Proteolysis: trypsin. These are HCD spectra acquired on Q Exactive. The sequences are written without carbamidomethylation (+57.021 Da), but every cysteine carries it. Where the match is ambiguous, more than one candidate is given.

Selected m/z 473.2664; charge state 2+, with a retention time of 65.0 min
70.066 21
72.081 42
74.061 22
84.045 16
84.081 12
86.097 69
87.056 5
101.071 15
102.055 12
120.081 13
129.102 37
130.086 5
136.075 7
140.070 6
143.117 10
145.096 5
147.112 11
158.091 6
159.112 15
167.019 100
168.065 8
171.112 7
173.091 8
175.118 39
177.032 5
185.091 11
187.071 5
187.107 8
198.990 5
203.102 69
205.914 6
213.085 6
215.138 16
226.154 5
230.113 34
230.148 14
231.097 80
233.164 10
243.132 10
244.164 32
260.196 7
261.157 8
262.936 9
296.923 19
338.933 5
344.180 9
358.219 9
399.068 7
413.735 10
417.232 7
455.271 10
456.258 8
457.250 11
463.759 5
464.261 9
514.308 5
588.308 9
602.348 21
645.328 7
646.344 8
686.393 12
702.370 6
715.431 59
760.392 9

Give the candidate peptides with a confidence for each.
TELETKPK [0.90]

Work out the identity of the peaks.
147.112: y1+
244.164: y2+
602.348: y5+
715.431: y6+
358.219: y6++
231.097: b2+
344.180: b3+
702.370: b6+
129.102: y1-H2O+
130.086: y1-NH3+
226.154: y2-H2O+
413.735: y7-H2O++
213.085: b2-H2O+
74.061: a1+
203.102: a2+
464.261: parent-H2O++
215.138: EL-CO internal
230.148: TK internal
243.132: EL internal
70.066: imm. P
84.045: imm. E-H2O
84.081: imm. K-NH3
86.097: imm. L/I
102.055: imm. E

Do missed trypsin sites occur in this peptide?
No missed cleavages.

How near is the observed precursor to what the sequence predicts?
The calculated value is m/z 473.2662, and the resulting error is +0.4 ppm.

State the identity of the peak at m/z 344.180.
Peak at m/z 344.180, assigned b3+: the first 3 residues (TEL), charge 1+.